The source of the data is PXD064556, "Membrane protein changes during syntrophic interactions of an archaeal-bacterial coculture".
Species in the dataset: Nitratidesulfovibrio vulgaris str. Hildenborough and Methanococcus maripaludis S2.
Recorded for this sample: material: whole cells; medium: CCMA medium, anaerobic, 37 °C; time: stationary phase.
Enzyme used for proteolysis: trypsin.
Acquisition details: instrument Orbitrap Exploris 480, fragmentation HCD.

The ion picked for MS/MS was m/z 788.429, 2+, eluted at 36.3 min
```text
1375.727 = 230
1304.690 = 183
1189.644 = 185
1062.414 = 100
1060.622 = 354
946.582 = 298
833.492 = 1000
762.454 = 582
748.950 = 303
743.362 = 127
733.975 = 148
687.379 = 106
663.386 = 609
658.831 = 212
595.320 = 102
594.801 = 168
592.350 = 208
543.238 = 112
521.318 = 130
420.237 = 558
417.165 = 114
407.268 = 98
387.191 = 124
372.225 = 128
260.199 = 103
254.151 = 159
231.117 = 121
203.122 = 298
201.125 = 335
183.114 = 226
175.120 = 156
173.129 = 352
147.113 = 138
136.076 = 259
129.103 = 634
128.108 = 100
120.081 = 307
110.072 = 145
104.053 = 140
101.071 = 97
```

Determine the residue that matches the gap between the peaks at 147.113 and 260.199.
The gap equals 113.086 and corresponds to leucine or isoleucine (L/I), which has a residue mass of 113.084.

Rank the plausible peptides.
1) VTADENLAVAANFLK (confidence 0.99)

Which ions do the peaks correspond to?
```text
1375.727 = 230 [y13]
1304.690 = 183 [y12]
1189.644 = 185 [?]
1062.414 = 100 [?]
1060.622 = 354 [y10]
946.582 = 298 [y9]
833.492 = 1000 [y8]
762.454 = 582 [y7]
748.950 = 303 [?]
743.362 = 127 [b7]
733.975 = 148 [?]
687.379 = 106 [?]
663.386 = 609 [y6]
658.831 = 212 [?]
595.320 = 102 [?]
594.801 = 168 [?]
592.350 = 208 [y5]
543.238 = 112 [?]
521.318 = 130 [?]
420.237 = 558 [?]
417.165 = 114 [TADE internal]
407.268 = 98 [y3]
387.191 = 124 [b4]
372.225 = 128 [?]
260.199 = 103 [y2]
254.151 = 159 [b3-H2O]
231.117 = 121 [?]
203.122 = 298 [?]
201.125 = 335 [b2]
183.114 = 226 [b2-H2O]
175.120 = 156 [?]
173.129 = 352 [a2]
147.113 = 138 [y1]
136.076 = 259 [?]
129.103 = 634 [y1-H2O]
128.108 = 100 [?]
120.081 = 307 [imm. F]
110.072 = 145 [?]
104.053 = 140 [?]
101.071 = 97 [?]
```

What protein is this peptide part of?
DNA 3'-5' helicase (DVU_2062, Q72AD5, Nitratidesulfovibrio vulgaris), residues 237 to 251.

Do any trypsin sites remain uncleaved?
None.

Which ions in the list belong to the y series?
y1, y2, y3, y5, y6, y7, y8, y9, y10, y12 and y13.

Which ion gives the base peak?
m/z: 833.492 | Ion: y8 | Description: the last 8 residues (AVAANFLK), charge 1+